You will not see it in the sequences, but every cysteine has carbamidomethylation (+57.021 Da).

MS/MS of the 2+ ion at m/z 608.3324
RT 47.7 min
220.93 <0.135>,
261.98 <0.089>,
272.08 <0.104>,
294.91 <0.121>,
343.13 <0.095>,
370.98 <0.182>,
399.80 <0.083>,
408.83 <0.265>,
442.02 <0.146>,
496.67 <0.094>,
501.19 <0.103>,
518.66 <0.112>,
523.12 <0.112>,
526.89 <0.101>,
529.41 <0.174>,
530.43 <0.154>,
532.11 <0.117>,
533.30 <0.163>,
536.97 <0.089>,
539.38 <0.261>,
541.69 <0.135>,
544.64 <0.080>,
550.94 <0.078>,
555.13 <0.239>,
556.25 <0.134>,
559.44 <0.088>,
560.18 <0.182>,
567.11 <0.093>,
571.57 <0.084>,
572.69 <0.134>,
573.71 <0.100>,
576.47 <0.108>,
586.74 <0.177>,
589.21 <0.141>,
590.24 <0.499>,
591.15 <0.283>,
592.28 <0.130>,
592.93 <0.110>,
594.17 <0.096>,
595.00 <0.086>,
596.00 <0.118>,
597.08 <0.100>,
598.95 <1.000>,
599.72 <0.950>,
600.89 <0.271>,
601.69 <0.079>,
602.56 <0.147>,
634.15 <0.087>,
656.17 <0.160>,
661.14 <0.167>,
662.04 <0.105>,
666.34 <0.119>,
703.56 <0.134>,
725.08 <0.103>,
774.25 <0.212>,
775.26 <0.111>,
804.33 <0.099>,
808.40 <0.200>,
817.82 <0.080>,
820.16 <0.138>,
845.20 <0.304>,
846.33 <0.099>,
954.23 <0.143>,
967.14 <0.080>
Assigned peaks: 261.98 (y2) | 560.18 (y5) | 661.14 (y6) | 774.25 (y7) | 845.20 (y8) | 272.08 (b3) | 370.98 (b4) | 442.02 (b5) | 555.13 (b6) | 656.17 (b7) | 598.95 (p-H2O^2) | 775.26 (y7 isotope) | 846.33 (y8 isotope)
Call: GDVVAITNALDK
Assignment confidence: 99%
Could also be: nothing close
Elemental formula: C52H90N14O19
Calculated mass: 1214.6507 Da
Mass error: -0.3 ppm
Backbone bonds with an ion: 6 of 11
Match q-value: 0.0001
Neutral mass: 1214.650 Da

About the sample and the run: The peptides come from proteins digested with trypsin. The method of fragmentation was CID. Fragments were measured at unit resolution, so match them within 0.5 m/z.